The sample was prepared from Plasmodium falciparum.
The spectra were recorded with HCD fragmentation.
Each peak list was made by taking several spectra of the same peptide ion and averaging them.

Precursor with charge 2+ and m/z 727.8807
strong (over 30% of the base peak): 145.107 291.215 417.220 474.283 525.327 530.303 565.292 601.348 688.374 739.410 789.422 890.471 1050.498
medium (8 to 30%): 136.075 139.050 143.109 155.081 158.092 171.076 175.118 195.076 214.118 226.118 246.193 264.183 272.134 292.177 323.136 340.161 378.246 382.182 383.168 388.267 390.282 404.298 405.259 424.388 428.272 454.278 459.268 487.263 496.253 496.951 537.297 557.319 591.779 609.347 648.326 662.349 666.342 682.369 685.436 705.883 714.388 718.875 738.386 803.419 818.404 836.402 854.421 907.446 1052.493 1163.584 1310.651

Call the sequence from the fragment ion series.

The precursor at m/z 727.8807 with charge 2+ has a neutral mass of 1453.747 Da.

y ladder, starting at 19.018 for water plus a proton, read from the C-terminus:
y1 175.118: +156.100 = R
y3 417.220: +242.102 = a gap that may be N + Q (this step gives no order)
y4 530.303: +113.083 = L/I
y5 601.348: +71.045 = A
y6 688.374: +87.026 = S
y7 789.422: +101.048 = T
y8 890.471: +101.049 = T
y ion 1050.498: +160.027 = a gap that may be C + G (this step gives no order)
y ion 1163.584: +113.086 = L/I
What is left from the last y ion to MH+: 291.17 = F with the terminal +144.10

In the b series, reading runs from the N-terminus and begins at a proton (1.007):
b1 292.177: +291.170 = F with the terminal +144.10
b2 405.259: +113.082 = L/I
b ion 565.292: +160.033 = a gap that may be C + G (this step gives no order)
b ion 666.342: +101.050 = T
b ion 854.421: +188.079 = a gap that may be G + M, or S + T (this step gives no order)

So far the sequence reads (itraq4)-FL[gap 160.033]TTSAL[gap 242.102]R, with masses in place of the unread parts. L is written for L/I.

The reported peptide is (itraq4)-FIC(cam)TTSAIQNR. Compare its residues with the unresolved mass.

160.033 Da is C(cam), whose residues add up to 160.031.
242.102 Da is QN, whose residues add up to 242.102.
Total: 1453.747 Da calculated, 1453.747 Da from the precursor.

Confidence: 0.99
Annotated peaks:
mz,ion
1050.498,y9+
789.422,y7+
890.471,y8+
145.107,intact tag
688.374,y6+
601.348,y5+
530.303,y4+
565.292,b3+
417.220,y3+
907.446,b7-H2O+
537.297,a3+
718.875,parent-H2O++
405.259,b2+
292.177,b1+
1163.584,y10+
272.134,y2-NH3+
158.092,y1-NH3+
175.118,y1+
648.326,b4-H2O+
666.342,b4+
854.421,b6+
264.183,a1+
836.402,b6-H2O+